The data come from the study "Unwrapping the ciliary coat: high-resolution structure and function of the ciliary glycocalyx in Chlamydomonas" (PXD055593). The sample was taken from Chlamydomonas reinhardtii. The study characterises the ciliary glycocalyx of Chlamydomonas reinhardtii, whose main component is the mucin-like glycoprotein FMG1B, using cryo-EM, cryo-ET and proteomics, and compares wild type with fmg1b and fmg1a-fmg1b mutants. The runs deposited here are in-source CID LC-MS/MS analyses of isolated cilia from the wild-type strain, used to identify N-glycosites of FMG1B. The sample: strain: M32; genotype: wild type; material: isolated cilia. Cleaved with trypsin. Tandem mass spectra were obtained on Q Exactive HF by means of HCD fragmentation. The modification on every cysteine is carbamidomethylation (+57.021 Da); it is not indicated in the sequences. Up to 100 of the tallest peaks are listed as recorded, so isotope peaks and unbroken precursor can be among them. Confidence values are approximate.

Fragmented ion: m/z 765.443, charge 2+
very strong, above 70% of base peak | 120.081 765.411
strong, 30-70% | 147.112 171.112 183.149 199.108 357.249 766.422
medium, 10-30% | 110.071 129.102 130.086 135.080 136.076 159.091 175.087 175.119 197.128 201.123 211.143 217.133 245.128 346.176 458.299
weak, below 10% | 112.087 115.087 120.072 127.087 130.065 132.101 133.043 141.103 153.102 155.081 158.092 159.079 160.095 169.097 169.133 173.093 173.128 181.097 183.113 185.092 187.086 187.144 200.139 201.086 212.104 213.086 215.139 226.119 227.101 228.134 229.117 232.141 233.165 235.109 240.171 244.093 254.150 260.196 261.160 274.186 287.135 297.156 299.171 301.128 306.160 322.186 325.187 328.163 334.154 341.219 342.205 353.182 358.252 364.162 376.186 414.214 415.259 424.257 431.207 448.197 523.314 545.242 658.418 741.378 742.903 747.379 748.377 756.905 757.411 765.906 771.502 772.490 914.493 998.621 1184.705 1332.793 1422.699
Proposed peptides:
- TPFWNLLTVTPIK | 99%
PTMs: none | Molecular formula: C75H116N16O18 | Theoretical neutral mass: 1528.8654 Da | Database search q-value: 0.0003 | Protein match: Phototropin (PHOT, Q8LPD9) | Peptide ends: one end was not made by the enzyme
Peak assignments:
120.08,imm F
129.10,y1-H2O
130.09,y1-NH3
147.11,y1
159.09,imm W
160.10,imm W+i
171.11,a2
181.10,b2-H2O
199.11,b2
260.20,y2
328.16,b3-H2O
341.22,int NLL
346.18,b3
357.25,y3
358.25,y3+i
414.21,int WNL
431.21,int PFW
448.20,int FWN
458.30,y4
658.42,y6
741.38,b6-H2O
771.50,y7
998.62,y9
1184.71,y10